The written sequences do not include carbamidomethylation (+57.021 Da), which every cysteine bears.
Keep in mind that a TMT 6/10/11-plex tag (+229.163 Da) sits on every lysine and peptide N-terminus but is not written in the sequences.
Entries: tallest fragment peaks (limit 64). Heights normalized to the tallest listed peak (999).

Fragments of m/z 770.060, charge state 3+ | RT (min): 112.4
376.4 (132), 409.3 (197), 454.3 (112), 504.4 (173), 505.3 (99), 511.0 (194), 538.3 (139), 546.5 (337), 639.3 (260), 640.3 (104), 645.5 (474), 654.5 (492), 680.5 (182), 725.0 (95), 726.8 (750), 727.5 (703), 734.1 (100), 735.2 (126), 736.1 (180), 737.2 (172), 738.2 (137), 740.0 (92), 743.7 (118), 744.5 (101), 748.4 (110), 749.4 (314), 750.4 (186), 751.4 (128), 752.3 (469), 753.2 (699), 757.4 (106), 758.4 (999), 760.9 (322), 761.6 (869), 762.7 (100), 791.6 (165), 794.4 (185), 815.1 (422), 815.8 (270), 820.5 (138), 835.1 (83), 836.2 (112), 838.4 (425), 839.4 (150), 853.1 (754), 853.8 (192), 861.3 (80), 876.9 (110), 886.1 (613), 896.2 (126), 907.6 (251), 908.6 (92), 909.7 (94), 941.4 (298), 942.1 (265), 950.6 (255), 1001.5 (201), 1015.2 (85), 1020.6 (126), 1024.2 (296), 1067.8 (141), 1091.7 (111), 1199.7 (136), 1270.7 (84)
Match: TVSYNILADTYAQTEFSR, probability 0.99
Modified residues: only the fixed ones | Theoretical neutral mass: 2307.1586 Da | Share of listed intensity explained: 44% | Cleavages seen: 12 of 17 | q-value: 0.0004 | Source protein: 2',5'-phosphodiesterase 12 (PDE12, Q6L8Q7) | Position in protein: 297-314 | Taxon: Homo sapiens | Neutral mass: 2307.158 Da
Annotation:
  409.3 y3
  538.3 y4
  639.3 y5
  838.4 y7
  1001.5 y8
  758.4 y13++
  815.1 y14++
  680.5 b4
  794.4 b5
  907.6 b6
  1020.6 b7
  1091.7 b8
  546.5 b8++
  654.5 b10++
  736.1 b11++
  886.1 b14++
  950.6 b15++
  1024.2 b16++
  1067.8 b17++
  726.8 b11-H2O++
  1015.2 b16-H2O++
  640.3 y5 M+1
  839.4 y7 M+1
  908.6 b6 M+1

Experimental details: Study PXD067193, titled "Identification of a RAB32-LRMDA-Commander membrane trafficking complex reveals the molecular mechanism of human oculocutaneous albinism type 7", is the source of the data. Sample: Homo sapiens. The sample: material: GFP-trap pulldown from cultured cells; treatment: GFP-trap pull-down; method: TMT 10plex, high-pH fractionated, SPS-MS3, Proteome Discoverer result file. Protein digestion was performed with trypsin. The method of fragmentation was CID. Fragments were measured at unit resolution, so match them within 0.5 m/z.